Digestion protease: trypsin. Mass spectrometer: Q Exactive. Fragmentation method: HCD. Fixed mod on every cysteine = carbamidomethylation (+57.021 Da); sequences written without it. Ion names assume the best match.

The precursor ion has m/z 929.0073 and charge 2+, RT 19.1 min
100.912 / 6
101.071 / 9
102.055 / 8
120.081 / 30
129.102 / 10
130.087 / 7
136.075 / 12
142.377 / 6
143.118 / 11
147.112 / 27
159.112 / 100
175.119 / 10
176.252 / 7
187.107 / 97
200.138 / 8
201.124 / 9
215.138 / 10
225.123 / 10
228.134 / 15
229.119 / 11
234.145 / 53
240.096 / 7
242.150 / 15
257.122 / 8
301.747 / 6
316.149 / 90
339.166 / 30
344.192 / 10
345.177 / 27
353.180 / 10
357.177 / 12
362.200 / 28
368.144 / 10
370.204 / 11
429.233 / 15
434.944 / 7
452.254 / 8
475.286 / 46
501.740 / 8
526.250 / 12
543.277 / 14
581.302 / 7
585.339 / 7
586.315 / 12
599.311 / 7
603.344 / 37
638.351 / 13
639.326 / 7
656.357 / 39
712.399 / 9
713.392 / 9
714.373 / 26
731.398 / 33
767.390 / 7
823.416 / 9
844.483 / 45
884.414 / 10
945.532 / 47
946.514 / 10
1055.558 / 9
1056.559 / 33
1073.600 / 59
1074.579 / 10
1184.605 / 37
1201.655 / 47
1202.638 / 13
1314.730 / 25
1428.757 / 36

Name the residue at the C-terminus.
Lysine, symbol K.

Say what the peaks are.
y1 147.112
y2 234.145
y3 362.200
y4 475.286
y5 603.344
y6 731.398
y7 844.483
y8 945.532
y9 1073.600
y10 1201.655
y11 1314.730
y12 1428.757
b2 187.107
b3 316.149
b4 429.233
b5 543.277
b6 656.357
y1-H2O 129.102
y1-NH3 130.087
y3-H2O 344.192
y3-NH3 345.177
y5-H2O 585.339
y5-NH3 586.315
y6-H2O 713.392
y6-NH3 714.373
y9-NH3 1056.559
b5-NH3 526.250
b6-H2O 638.351
b6-NH3 639.326
b7-NH3 767.390
a2 159.112
internal-LN-CO 200.138
internal-VE-CO 201.124
internal-TL 215.138
internal-LN 228.134
internal-VE 229.119
internal-LQ 242.150
internal-QQ 257.122
internal-ELN-H2O 339.166
internal-ELN 357.177
internal-LQQ 370.204
immonium Q 101.071
immonium E 102.055

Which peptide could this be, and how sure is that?
SVELNLQQTLQQLQSK
P(correct): 0.99

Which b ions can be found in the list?
b2, b3, b4, b5 and b6.